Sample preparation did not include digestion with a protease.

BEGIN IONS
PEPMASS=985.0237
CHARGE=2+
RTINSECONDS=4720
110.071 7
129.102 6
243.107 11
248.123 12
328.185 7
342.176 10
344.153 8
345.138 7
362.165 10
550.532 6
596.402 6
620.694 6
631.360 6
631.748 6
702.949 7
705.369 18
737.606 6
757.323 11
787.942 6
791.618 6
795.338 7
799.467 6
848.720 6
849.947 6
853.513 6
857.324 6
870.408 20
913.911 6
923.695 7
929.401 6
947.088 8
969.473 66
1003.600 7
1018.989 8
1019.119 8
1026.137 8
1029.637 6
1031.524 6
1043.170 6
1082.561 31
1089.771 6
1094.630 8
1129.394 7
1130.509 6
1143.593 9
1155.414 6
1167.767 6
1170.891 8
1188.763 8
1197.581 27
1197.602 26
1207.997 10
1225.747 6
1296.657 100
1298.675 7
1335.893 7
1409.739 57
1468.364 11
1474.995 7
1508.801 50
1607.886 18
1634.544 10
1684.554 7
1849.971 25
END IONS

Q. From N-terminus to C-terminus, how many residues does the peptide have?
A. It has 17 residues.

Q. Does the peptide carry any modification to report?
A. None.

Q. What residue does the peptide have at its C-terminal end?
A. That is threonine (T).

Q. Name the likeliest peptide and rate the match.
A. HVNQYDIVLDVLVVNQT (0.99)

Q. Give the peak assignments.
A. 248.12 = y2 | 362.17 = y3 | 757.32 = b6 | 870.41 = b7 | 969.47 = b8 | 1082.56 = b9 | 1197.58 = b10 | 1296.66 = b11 | 1409.74 = b12 | 705.37 = b12^2+ | 1508.80 = b13 | 1607.89 = b14 | 1849.97 = b16 | 344.15 = y3-18 | 345.14 = y3-17 | 243.11 = NQ internal | 328.19 = DIV internal | 342.18 = VNQ internal | 110.07 = imm(H)

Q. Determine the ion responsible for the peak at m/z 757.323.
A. m/z 757.323, ion b6, the first 6 residues (HVNQYD), charge 1+.

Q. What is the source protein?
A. Coatomer subunit beta (COPB1, A0JN39), residues 733 to 749.

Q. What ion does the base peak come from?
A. At m/z 1296.657 the ion is b11, which denotes the first 11 residues (HVNQYDIVLDV), charge 1+.